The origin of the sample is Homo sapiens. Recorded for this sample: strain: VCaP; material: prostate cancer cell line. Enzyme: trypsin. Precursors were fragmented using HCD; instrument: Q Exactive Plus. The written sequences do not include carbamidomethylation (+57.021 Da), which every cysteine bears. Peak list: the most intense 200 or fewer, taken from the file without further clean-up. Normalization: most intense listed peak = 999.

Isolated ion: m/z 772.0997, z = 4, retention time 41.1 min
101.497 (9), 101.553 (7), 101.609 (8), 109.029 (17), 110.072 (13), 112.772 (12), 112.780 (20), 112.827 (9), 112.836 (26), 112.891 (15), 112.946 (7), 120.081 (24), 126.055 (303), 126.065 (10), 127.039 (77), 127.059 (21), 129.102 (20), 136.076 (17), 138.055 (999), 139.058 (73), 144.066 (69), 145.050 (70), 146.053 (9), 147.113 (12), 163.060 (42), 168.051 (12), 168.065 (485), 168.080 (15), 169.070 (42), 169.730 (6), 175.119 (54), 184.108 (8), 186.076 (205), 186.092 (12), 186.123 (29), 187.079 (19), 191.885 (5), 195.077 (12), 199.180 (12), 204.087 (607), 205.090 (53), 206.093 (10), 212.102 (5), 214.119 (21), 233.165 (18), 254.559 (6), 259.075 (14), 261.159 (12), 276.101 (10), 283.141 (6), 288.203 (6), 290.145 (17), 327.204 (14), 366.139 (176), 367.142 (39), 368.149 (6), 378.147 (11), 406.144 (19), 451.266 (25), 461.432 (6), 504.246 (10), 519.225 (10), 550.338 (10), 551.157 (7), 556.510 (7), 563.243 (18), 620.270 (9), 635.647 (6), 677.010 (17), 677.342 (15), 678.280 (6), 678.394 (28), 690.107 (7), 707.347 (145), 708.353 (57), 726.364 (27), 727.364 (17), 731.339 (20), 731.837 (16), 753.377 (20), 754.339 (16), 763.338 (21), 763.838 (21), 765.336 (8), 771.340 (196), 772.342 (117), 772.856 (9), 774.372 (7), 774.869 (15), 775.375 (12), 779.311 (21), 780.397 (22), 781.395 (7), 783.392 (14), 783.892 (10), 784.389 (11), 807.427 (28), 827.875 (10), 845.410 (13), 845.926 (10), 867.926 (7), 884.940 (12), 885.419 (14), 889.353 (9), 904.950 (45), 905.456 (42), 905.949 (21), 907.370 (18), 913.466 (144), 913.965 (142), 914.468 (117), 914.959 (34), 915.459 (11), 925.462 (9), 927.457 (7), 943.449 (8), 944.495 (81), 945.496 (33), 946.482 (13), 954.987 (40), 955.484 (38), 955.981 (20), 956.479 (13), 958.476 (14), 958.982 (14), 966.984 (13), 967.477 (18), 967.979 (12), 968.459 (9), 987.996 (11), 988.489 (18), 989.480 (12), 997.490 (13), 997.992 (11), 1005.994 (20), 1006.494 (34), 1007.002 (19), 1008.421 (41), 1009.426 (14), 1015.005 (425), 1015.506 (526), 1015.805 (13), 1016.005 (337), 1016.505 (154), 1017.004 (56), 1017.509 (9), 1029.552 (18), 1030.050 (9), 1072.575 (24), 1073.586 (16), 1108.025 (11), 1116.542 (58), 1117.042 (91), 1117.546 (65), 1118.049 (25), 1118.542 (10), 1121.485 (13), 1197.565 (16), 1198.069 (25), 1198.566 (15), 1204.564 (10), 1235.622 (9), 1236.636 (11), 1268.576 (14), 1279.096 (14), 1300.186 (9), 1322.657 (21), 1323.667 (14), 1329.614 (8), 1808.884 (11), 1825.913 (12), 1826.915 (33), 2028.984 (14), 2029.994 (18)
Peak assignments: 110.072 (imm H) | 120.081 (imm F) | 136.076 (imm Y) | 138.055 (HexNAc fragment oxonium) | 139.058 (HexNAc fragment oxonium 13C) | 144.066 (HexNAc fragment oxonium) | 168.065 (HexNAc-2H2O oxonium) | 169.070 (HexNAc-2H2O oxonium 13C) | 175.119 (y_1+) | 186.076 (HexNAc-H2O oxonium) | 187.079 (HexNAc-H2O oxonium 13C) | 204.087 (HexNAc oxonium) | 205.090 (HexNAc oxonium 13C) | 206.093 (HexNAc oxonium 13C2) | 233.165 (a_2+) | 261.159 (b_2+) | 366.139 (HexHexNAc oxonium) | 367.142 (HexHexNAc oxonium 13C) | 368.149 (HexHexNAc oxonium 13C2) | 451.266 (y_3+) | 504.246 (b_4+) | 550.338 (y_4+) | 677.010 (Y1+++) | 677.342 (Y1+++ 13C) | 678.394 (y_5+) | 726.364 (y_11++) | 754.339 (b_6+) | 774.869 (y_12-NH3++) | 775.375 (y_12-NH3++ 13C) | 783.392 (y_12++) | 783.892 (y_12++ 13C) | 784.389 (y_12++ 13C2) | 807.427 (y_6+) | 913.466 (Y0++) | 913.965 (Y0++ 13C) | 914.468 (Y0++ 13C2) | 944.495 (y_7+) | 945.496 (y_7+ 13C) | 1015.005 (Y1++) | 1015.506 (Y1++ 13C) | 1016.005 (Y1++ 13C2) | 1016.505 (Y1++ 13C3) | 1072.575 (y_8+) | 1073.586 (y_8+ 13C) | 1116.542 (Y2++) | 1117.042 (Y2++ 13C) | 1117.546 (Y2++ 13C2) | 1118.049 (Y2++ 13C3) | 1197.565 (Y3++) | 1198.069 (Y3++ 13C) | 1198.566 (Y3++ 13C2) | 1825.913 (Y0+) | 1826.915 (Y0+ 13C) | 2028.984 (Y1+) | 2029.994 (Y1+ 13C)
Candidates: {"FLN(HexNAc3Hex4)ESYKHEQVYIR isolated at M+2": 0.90}
Molecular formula: C132H203N25O59
Calculated mass: 3082.3653 Da
Bond coverage: 10 of 13
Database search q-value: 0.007
Protein match: Prostatic acid phosphatase (ACP3, P15309)
Species: Homo sapiens
Neutral mass: 3084.370 Da (M+2 peak)
Residues the ladder does not order: F1-L2, S5-Y6, Y12-I13